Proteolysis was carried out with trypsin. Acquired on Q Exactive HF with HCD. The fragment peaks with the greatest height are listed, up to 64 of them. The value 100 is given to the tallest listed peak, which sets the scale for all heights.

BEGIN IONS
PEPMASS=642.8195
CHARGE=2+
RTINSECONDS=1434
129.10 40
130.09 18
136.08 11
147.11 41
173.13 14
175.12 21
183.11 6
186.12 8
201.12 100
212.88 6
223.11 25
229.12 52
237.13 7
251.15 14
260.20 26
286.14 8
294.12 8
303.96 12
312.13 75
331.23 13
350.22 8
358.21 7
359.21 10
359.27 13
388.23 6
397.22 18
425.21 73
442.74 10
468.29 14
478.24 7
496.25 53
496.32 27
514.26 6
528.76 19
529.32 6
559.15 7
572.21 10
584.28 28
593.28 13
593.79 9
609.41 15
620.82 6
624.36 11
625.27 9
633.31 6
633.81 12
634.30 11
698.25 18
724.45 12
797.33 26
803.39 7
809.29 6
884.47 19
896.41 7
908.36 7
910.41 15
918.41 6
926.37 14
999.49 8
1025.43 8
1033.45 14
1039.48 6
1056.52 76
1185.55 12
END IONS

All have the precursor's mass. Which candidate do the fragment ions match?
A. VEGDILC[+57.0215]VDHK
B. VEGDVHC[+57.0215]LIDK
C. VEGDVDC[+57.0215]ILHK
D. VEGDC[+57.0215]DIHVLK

Best fit: D

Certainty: 99%
Peaks accounted for: 129.10 -> y1-H2O, 130.09 -> y1-NH3, 147.11 -> y1, 201.12 -> a2, 229.12 -> b2, 237.13 -> internal HV, 251.15 -> internal IH, 260.20 -> y2, 286.14 -> b3, 350.22 -> internal IHV, 359.27 -> y3, 442.74 -> y7^2+, 496.32 -> y4, 528.76 -> y9^2+, 584.28 -> y10-H2O^2+, 593.28 -> y10^2+, 609.41 -> y5, 633.81 -> parent-H2O^2+, 634.30 -> parent-NH3^2+, 884.47 -> y7, 908.36 -> b8-H2O, 926.37 -> b8, 999.49 -> y8, 1025.43 -> b9, 1056.52 -> y9, 1185.55 -> y10